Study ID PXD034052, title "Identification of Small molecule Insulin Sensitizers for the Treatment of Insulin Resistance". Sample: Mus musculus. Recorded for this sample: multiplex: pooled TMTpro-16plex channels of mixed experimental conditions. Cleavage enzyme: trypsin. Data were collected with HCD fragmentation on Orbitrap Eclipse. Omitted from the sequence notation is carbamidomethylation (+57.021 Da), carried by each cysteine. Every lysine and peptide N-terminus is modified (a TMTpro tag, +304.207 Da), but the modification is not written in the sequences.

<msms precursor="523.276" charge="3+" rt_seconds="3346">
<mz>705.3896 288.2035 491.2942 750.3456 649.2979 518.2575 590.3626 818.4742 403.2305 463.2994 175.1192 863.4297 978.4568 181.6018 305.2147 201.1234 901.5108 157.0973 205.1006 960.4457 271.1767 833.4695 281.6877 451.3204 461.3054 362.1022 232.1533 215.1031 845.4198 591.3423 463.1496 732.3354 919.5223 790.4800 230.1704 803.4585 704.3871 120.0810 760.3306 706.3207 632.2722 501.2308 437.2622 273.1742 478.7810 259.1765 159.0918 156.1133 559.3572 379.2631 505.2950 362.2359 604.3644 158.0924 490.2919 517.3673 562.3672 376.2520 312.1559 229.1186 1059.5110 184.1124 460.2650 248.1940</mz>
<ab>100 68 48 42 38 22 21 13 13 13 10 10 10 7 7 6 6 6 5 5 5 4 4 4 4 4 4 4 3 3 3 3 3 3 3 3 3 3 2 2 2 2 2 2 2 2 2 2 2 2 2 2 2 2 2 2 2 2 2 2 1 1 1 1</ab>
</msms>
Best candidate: WVDLTMDDIR - confident, 99%
Share of listed intensity explained: 84%
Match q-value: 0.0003
Organism: Mus musculus
Residues the ladder does not order: none
Peak identities: y1 = 175.1192 | y2 = 288.2035 | y3 = 403.2305 | y4 = 518.2575 | y5 = 649.2979 | y6 = 750.3456 | y7 = 863.4297 | y8 = 978.4568 | b1 = 491.2942 | b2 = 590.3626 | b3 = 705.3896 | b4 = 818.4742 | b5 = 919.5223 | y1-NH3 = 158.0924 | y2-NH3 = 271.1767 | y4-NH3 = 501.2308 | y5-NH3 = 632.2722 | y6-H2O = 732.3354 | y7-H2O = 845.4198 | y8-H2O = 960.4457 | y9-H2O = 1059.5110 | b5-H2O = 901.5108 | a1 = 463.2994 | a2 = 562.3672 | a4 = 790.4800 | int. DL-CO = 201.1234 | int. VD = 215.1031 | int. DL = 229.1186 | int. MDD = 362.1022 | int. TMDD = 463.1496 | imm(W) = 159.0918 | intact tag = 305.2147